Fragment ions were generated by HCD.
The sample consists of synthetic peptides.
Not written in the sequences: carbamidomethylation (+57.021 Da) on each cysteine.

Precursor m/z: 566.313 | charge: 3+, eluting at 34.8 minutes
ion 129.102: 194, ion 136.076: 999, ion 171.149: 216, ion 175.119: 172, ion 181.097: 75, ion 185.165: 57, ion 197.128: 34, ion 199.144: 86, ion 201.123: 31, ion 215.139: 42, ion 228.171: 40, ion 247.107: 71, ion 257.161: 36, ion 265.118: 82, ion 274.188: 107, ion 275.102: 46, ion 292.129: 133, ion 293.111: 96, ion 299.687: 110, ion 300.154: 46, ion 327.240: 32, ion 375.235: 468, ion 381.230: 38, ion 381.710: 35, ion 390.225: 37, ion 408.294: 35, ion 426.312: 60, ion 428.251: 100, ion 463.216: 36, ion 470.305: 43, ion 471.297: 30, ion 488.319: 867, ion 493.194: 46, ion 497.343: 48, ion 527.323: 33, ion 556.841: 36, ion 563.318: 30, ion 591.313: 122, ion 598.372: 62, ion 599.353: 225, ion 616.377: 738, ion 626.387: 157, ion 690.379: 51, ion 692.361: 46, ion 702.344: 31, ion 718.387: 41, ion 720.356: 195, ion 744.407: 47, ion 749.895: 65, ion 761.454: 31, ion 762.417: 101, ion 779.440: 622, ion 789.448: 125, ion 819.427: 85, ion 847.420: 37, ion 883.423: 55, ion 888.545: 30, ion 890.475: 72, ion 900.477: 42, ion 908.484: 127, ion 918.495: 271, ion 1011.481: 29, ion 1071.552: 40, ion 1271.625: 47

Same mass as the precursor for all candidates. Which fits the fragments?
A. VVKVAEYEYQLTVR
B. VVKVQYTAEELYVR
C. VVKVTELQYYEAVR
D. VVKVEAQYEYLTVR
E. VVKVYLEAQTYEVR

A fits best. How many b and y ions does each candidate match? 18 for A, 7 for B, 7 for C, 11 for D and 7 for E.

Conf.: confident, 99%
Peak assignments: 136.076 immonium Y; 171.149 a2; 175.119 y1; 197.128 int LT-H2O; 199.144 b2; 201.123 int TV; 215.139 int LT; 228.171 int VK; 257.161 y2-NH3; 265.118 int EY-CO; 274.188 y2; 275.102 int EY-H2O; 292.129 int YQ; 293.111 int EY; 299.687 y5-H2O^2; 300.154 int VAE; 327.240 b3; 375.235 y3; 381.710 y6-NH3^2; 390.225 y6^2; 408.294 b4-H2O; 426.312 b4; 428.251 int KVAE; 463.216 int VAEY; 470.305 y4-H2O; 471.297 y4-NH3; 488.319 y4; 493.194 int AEYE; 497.343 b5; 598.372 y5-H2O; 599.353 y5-NH3; 616.377 y5; 626.387 b6; 749.895 y12^2; 761.454 a7; 762.417 y6-NH3; 779.440 y6; 789.448 b7; 890.475 y7-H2O; 900.477 b8-H2O; 908.484 y7; 918.495 b8; 1071.552 y8; 1271.625 y10